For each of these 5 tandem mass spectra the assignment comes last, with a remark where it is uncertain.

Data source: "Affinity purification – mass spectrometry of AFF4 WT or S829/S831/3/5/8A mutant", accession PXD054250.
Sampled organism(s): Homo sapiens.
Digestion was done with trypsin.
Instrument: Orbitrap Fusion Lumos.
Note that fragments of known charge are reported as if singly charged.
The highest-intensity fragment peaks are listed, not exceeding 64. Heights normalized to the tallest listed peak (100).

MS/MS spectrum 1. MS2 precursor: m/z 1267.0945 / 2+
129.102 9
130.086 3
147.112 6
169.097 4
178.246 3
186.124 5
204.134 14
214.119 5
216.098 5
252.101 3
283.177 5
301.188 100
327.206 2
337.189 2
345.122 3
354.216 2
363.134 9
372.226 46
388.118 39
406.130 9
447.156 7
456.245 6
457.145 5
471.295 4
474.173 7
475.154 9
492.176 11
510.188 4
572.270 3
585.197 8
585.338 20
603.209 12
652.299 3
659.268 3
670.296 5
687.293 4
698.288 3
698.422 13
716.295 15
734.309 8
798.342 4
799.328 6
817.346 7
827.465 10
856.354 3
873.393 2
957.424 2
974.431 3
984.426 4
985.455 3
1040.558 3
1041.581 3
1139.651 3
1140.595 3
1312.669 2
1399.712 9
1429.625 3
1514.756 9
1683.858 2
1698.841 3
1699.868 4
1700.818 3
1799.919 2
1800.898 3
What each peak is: 147.112 (y1 +K), 204.134 (y2 +G), 301.188 (y3 +P), 372.226 (y4 +A), 471.295 (y5 +V), 585.338 (y6 +N), 698.422 (y7 +I), 827.465 (y8 +E), 1312.669 (y13), 1399.712 (y14 +S), 1698.841 (y17 +GQN), 406.130 (b3 +EEM[Oxidation]), 734.309 (b6 +SQL), 129.102 (y1-H2O), 130.086 (y1-NH3), 186.124 (y2-H2O), 283.177 (y3-H2O), 354.216 (y4-H2O), 388.118 (b3-H2O), 475.154 (b4-H2O), 603.209 (b5-H2O), 716.295 (b6-H2O), 817.346 (b7-H2O), 169.097 (AP internal), 214.119 (NV internal), 216.098 (SQ internal), 327.206 (INV internal), 345.122 (M[Oxidation]SQ-H2O internal), 363.134 (M[Oxidation]SQ internal), 456.245 (VEIN internal), 492.176 (EM[Oxidation]SQ internal)
Rank 1: EEM[Oxidation]SQLTGQNSGDVN[Deamidated]VEINVAPGK (55%) / other (45%)

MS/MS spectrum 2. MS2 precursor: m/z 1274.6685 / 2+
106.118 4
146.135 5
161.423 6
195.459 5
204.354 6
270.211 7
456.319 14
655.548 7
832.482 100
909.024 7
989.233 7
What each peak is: -
Rank 1: not identified

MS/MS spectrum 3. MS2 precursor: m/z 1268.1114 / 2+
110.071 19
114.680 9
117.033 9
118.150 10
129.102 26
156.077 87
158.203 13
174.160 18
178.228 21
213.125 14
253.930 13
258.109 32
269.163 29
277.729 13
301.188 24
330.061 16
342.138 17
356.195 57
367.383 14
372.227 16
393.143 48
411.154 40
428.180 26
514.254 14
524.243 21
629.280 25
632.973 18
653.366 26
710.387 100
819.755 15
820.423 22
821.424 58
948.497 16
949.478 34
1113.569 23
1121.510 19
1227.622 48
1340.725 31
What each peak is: 156.077 (y1 +H), 269.163 (y2 +L), 356.195 (y3 +S), 653.366 (y6 +PSI), 710.387 (y7 +G), 1113.569 (y10 +FQQ), 1227.622 (y11 +N), 258.109 (b2 +QE), 821.424 (y8-NH3), 948.497 (y9-H2O), 949.478 (y9-NH3), 428.180 (b4-H2O), 629.280 (b6-NH3), 110.071 (imm H)
Rank 1: QETSLSGSQYNINFQQGPSISLH (90%)

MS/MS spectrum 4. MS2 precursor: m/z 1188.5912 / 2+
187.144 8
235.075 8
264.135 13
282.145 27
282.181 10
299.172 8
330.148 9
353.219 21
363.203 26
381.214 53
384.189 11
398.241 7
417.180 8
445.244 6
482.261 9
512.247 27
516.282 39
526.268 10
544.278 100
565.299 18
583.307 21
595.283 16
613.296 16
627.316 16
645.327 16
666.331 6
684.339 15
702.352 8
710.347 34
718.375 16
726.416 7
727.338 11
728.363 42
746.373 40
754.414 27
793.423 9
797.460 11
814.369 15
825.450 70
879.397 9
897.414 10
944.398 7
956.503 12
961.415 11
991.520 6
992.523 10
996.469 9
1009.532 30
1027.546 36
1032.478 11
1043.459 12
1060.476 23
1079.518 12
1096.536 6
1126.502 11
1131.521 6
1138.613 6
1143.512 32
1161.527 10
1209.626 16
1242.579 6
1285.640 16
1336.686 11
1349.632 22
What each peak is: 1349.632 (y14), 583.307 (b6), 746.373 (b7 +Y), 956.503 (b9 +PL), 1027.546 (b10 +A), 1285.640 (y14-CH4SO), 282.145 (b3-H2O), 565.299 (b6-H2O), 728.363 (b7-H2O), 1009.532 (b10-H2O), 718.375 (a7), 282.181 (PLA internal), 381.214 (PPSV internal), 384.189 (PGSAA internal), 445.244 (YPLA internal), 512.247 (PGSAAQ internal), 544.278 (PPSVY internal)
Rank 1: TTPPSVYPLAPGSAAQTNSM[Oxidation]VTLG (40%) / TTPPSVYPLAP[Oxidation]GSAAQTNSMVTLG (20%) / other (40%)
The doubt is over which residue is modified.

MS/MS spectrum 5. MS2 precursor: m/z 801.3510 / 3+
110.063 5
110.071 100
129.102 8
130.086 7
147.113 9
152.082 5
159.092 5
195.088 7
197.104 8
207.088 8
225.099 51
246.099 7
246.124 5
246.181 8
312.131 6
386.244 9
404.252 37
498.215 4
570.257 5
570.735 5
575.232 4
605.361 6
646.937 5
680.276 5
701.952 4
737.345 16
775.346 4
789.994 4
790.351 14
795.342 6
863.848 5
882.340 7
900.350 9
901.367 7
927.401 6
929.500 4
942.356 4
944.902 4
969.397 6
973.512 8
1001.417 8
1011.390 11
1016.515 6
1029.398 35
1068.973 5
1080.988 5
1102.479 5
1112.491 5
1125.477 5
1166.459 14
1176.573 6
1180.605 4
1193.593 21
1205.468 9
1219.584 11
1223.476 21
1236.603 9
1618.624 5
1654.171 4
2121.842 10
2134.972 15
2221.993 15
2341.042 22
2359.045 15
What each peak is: 147.113 (y1 +K), 246.181 (y2 +V), 404.252 (y4 +GT), 225.099 (b2 +HS), 312.131 (b3 +S), 498.215 (b4 +W), 900.350 (b8), 1029.398 (b9 +E), 1166.459 (b10 +H), 1223.476 (b11 +G), 129.102 (y1-H2O), 130.086 (y1-NH3), 386.244 (y4-H2O), 207.088 (b2-H2O), 882.340 (b8-H2O), 1011.390 (b9-H2O), 1205.468 (b11-H2O), 197.104 (a2), 795.342 (precursor-NH3^3), 195.088 (HG internal), 110.071 (imm H), 159.092 (imm W)
Rank 1: HSSWSEGEEHGYSSGHSRGTVK as its M+1 isotope (90%)